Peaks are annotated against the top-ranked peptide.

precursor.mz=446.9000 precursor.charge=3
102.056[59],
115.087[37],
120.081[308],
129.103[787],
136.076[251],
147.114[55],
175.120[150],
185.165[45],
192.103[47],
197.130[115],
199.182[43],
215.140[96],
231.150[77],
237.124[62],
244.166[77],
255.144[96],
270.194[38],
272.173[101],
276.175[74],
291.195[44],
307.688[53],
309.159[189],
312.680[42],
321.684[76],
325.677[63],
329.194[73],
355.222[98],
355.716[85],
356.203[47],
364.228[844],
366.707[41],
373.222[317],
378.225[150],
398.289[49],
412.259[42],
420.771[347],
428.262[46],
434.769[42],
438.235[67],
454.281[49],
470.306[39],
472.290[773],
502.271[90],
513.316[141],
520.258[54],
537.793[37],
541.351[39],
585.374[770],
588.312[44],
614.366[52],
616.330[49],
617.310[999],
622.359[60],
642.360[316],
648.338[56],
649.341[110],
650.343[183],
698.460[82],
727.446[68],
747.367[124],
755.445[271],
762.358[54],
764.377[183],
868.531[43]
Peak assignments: 147.114 is y1 +K; 762.358 is y6; 502.271 is y8^2+ +LK; 537.793 is y9^2+ +A; 588.312 is y10^2+ +T; 129.103 is y1-H2O; 237.124 is a2; 102.056 is E immonium; 136.076 is Y immonium
Suggested sequence: YTALKEELDEK
Assignment confidence: probable
Mods: none; Calculated mass: 1337.6715 Da; Error: +5.0 ppm; Matched intensity: 15%; Bond coverage: 5 of 10; Organism: Nitratidesulfovibrio vulgaris; Observed mass: 1337.678 Da; Stretches of unproven order: L4-K5, E6-E10
Further peaks fit a co-eluting peptide: RLKDEILVTPR, charge 3, m/z 447.28; its peaks: 175.120 is y1; 270.194 is b2; 272.173 is y2; 373.222 is y3; 398.289 is b3; 472.290 is y4; 513.316 is b4; 585.374 is y5; 642.360 is b5; 698.460 is y6; 755.445 is b6; 868.531 is b7

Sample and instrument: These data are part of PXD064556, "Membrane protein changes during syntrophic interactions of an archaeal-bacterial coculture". Species listed for the study: Nitratidesulfovibrio vulgaris str. Hildenborough and Methanococcus maripaludis S2. Sample details: material: whole cells; medium: CCMA medium, anaerobic, 37 °C; time: stationary phase. Digested with trypsin. Instrument used: Orbitrap Exploris 480. Fragmentation used: HCD.